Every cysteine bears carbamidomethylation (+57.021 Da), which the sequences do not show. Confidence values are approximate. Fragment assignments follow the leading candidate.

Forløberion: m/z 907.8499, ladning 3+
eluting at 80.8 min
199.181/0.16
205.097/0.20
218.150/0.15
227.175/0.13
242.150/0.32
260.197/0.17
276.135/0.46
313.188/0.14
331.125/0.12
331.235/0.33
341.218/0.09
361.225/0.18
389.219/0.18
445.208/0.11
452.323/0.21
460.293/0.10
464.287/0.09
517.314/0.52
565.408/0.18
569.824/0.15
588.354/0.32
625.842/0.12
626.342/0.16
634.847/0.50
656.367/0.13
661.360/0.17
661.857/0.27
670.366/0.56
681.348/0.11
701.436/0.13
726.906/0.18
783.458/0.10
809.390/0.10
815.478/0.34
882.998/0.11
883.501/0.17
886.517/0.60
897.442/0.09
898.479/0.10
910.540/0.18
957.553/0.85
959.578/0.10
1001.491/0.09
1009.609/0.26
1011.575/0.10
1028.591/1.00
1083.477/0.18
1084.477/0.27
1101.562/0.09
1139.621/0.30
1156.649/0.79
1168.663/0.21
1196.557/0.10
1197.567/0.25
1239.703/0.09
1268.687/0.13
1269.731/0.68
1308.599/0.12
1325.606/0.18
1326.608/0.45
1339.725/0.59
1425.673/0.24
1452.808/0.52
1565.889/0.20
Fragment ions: {"y2 +LK": 260.197, "y3 +A": 331.235, "y4 +W": 517.314, "y5 +A": 588.354, "y6 +I": 701.436, "y7 +N": 815.478, "y8 +A": 886.517, "y9 +A": 957.553, "y10 +A": 1028.591, "y11 +Q": 1156.649, "y12 +I": 1269.731, "b4": 452.323, "b5 +I": 565.408, "b9": 910.540, "b10 +V": 1009.609, "b13 +GSD": 1268.687, "b13^2": 634.847, "b14 +A": 1339.725, "b14^2": 670.366, "b15 +I": 1452.808, "b15^2": 726.906, "b16 +I": 1565.889, "b18^2 +QA": 882.998, "y11-NH3": 1139.621, "b4-NH3^2": 218.150, "b13-H2O^2": 625.842, "b14-H2O^2": 661.360, "b14-NH3^2": 661.857, "internal LI-CO": 199.181, "internal LI": 227.175, "internal IQ": 242.150, "internal IQA": 313.188, "internal GSDA": 331.125, "b13-H2O^2 iso1": 626.342, "b18^2 iso1": 883.501}
Peptide call: KPLIISGSNVGSDAIIQAAANIAWALK
ID confidence: 99%
PTMs: none | Calculated mass: 2720.5225 Da | Explained intensity: 71% | Cleavages seen: 17 of 26 | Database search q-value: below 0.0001 | From protein: NADH-quinone oxidoreductase (nuoG, A0A6L9JWE0) | Location: 495-521 | Protein's organism: Photorhabdus laumondii | Precursor neutral mass: 2720.528 Da

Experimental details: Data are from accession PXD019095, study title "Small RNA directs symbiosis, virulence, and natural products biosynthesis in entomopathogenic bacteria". Sample: Photorhabdus laumondii. The peptides come from proteins digested with trypsin. Measurements were performed with Q Exactive as the instrument.